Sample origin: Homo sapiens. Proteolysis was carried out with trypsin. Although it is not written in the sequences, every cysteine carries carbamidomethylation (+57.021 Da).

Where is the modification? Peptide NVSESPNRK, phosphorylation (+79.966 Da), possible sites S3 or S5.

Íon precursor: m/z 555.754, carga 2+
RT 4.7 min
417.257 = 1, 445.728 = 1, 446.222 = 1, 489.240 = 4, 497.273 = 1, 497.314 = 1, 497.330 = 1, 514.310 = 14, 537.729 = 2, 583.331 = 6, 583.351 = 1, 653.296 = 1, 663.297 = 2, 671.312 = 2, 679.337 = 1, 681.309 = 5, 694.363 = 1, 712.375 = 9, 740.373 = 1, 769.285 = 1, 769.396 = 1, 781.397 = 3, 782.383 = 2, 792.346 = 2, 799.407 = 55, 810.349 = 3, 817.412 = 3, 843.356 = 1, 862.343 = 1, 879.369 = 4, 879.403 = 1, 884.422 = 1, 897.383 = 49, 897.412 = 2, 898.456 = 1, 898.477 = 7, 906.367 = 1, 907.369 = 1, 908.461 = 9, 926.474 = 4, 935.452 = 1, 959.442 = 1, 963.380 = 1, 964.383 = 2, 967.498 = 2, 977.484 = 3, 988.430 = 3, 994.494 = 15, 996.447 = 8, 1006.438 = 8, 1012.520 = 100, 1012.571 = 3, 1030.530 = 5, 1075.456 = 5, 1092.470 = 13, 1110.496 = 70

It sits on S5: NVSES(+79.97)PNRK. The ion evidence from y5 at 681.309 and y6 at 810.349 matches a modified S5 and not a modification on S3.

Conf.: confident
Annotation:
ion	m/z
y3 +NRK	417.257
y4 +P	514.310
y5 +S(+79.97)	681.309
y6 +E	810.349
y7 +S	897.383
y8 +V	996.447
b8	964.383
y5-98	583.331
y5-18	663.297
y6-98	712.375
y6-18	792.346
y7-98	799.407
y7-18	879.369
y8-98	898.477
precursor	1110.496